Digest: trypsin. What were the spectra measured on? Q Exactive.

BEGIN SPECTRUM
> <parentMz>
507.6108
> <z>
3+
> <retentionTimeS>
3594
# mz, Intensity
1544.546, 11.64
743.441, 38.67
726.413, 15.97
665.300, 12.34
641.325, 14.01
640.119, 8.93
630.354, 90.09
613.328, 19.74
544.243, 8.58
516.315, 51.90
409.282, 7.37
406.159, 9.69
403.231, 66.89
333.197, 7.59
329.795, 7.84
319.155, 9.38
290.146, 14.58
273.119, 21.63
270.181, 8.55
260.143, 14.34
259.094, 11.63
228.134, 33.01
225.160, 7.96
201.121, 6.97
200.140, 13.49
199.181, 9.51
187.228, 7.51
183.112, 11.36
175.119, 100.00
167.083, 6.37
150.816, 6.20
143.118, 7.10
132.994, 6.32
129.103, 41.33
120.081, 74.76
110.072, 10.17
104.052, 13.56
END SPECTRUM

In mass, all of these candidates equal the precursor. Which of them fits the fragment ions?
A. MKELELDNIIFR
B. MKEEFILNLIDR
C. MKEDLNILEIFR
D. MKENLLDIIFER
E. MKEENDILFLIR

MKEEFILNLIDR, option B.

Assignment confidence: 98%
Peak labels: y(1) = 175.12, y(5) = 630.35, F immonium = 120.08, y(3) = 403.23, y(4) = 516.32, y(6) = 743.44, LN internal = 228.13, y(2)-NH3 = 273.12, y(5)-NH3 = 613.33, y(6)-NH3 = 726.41, y(2) = 290.15, b(2) = 260.14, M immonium = 104.05, LN-CO internal = 200.14, b(5) = 665.30, EE internal = 259.09, EEF internal = 406.16